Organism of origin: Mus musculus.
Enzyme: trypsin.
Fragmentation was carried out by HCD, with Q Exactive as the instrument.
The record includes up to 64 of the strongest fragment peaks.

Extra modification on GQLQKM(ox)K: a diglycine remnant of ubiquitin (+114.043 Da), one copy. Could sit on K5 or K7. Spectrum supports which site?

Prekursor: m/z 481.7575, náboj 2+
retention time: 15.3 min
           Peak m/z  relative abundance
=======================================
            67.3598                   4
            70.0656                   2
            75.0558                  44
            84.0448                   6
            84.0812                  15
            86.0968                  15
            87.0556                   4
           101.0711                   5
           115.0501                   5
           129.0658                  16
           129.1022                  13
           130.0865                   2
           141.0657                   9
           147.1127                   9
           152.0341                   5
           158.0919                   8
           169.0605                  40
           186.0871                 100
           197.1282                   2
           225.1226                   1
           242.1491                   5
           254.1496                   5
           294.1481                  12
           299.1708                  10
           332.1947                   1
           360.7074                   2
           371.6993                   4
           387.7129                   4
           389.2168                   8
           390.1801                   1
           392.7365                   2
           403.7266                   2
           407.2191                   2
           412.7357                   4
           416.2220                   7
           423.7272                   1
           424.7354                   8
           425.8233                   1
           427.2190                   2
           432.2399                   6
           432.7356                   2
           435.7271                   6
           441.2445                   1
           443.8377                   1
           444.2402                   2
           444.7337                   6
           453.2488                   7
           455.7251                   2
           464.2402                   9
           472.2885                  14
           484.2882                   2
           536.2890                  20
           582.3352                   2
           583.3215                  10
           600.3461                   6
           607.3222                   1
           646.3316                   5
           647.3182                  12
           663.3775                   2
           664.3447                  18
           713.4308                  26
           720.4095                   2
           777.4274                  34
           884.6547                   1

The observation of y1 at 147.1127 and y2 at 294.1481 is consistent with K5 and inconsistent with K7. It sits on K5: GQLQK(gg)M(ox)K.

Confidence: 0.99
Fragment annotation:
186.0871	b2
169.0605	b2-NH3
777.4274	y5
713.4308	y5-CH4SO
536.2890	y3
664.3447	y4
84.0812	immonium K-NH3
86.0968	immonium L/I
472.2885	y3-CH4SO
129.1022	y1-H2O
294.1481	y2
647.3182	y4-NH3
299.1708	b3
147.1127	y1
389.2168	y5 2+
158.0919	a2
453.2488	y6 2+
84.0448	immonium Q-NH3
600.3461	y4-CH4SO
444.7337	y6-NH3 2+
646.3316	y4-H2O
242.1491	internal QL
101.0711	immonium Q
484.2882	internal LQK(gg)
130.0865	y1-NH3
390.1801	internal K(gg)M(ox)